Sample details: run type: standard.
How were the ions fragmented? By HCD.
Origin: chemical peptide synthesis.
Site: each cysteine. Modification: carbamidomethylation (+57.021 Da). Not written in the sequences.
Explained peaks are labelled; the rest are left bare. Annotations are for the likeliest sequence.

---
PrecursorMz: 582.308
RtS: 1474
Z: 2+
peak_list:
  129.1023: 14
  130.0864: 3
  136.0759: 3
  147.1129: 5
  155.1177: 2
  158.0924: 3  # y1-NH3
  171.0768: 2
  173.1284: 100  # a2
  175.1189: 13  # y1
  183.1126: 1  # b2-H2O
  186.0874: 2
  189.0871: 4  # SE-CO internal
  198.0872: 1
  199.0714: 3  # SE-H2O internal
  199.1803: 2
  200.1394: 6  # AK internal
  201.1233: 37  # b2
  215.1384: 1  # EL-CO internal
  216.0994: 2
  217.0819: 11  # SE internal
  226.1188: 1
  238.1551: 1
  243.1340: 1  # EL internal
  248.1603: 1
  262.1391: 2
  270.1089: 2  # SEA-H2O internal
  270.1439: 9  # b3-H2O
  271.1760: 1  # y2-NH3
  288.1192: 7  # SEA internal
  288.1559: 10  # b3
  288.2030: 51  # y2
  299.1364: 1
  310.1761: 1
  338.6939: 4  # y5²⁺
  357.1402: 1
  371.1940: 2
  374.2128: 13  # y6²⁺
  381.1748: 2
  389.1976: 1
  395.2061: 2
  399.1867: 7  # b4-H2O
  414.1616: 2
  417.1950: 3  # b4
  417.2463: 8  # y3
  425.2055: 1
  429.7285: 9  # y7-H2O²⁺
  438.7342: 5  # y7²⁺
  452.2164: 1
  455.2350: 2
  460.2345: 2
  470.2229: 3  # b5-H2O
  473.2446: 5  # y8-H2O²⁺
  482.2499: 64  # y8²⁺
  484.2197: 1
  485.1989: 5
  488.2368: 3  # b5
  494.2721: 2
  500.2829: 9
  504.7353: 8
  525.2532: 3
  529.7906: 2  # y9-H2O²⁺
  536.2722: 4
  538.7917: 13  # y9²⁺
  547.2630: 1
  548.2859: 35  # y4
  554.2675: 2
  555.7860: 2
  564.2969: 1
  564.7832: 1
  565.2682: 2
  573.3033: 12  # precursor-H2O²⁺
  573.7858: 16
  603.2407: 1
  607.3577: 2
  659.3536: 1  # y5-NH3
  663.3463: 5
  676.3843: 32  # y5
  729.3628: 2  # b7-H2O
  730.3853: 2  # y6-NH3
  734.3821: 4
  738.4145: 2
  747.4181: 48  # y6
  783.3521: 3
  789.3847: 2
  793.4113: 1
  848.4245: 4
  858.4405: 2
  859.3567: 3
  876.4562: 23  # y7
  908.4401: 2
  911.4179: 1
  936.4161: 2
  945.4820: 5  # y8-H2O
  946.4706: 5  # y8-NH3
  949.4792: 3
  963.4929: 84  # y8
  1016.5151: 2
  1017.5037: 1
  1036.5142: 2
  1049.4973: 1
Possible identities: {"SLSEAKMELR": "high"}
Modified residues: none
Elemental formula: C48H86N14O17S
Calculated monoisotopic mass: 1162.6016 Da
Matched intensity: 80%
Residues whose order the peaks leave open: none
Looks chimeric with: QSTNAYPDLR (2+), giving b2 216.0994, y4 500.2829, y5 663.3463, y6 734.3821, y7 848.4245, y8 949.4792